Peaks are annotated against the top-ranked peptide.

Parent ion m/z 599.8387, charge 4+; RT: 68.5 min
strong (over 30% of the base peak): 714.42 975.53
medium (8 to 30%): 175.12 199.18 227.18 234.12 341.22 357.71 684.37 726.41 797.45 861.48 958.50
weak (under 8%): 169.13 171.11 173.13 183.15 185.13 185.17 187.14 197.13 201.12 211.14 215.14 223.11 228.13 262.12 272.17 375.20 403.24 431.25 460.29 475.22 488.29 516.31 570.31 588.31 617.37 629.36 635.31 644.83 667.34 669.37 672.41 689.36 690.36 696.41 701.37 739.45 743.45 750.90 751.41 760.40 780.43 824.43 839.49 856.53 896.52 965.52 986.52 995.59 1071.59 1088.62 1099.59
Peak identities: y(1) at 175.12; y(5) at 629.36; y(12)++ at 644.83; b(6)-NH3 at 667.34; y(13)-CH4SO++ at 669.37; b(6) at 684.37; y(13)++ at 701.37; y(6) at 726.41; y(14)++ at 750.90; y(14)++ iso1 at 751.41; b(7)-NH3 at 780.43; b(7) at 797.45; y(7) at 839.49; b(8) at 896.52; y(8) at 986.52; b(9) at 995.59
Putative peptide: KQLAENLVVIGGTSM[Oxidation]LPGFLHR
ID confidence: high
Modifications: oxidation on M15 | Chemical formula: C107H178N30O30S | Share of listed intensity explained: 19% | Cleavages seen: 10 of 21 | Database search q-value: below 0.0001 | Species: Homo sapiens | Observed mass: 2395.326 Da | Residues the ladder does not order: K1-N6, G11-S14, G18-H21

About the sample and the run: The study's record names Homo sapiens and Mus musculus. Protease for the digest: trypsin. For these measurements the instrument was Q Exactive and fragmentation was done by HCD.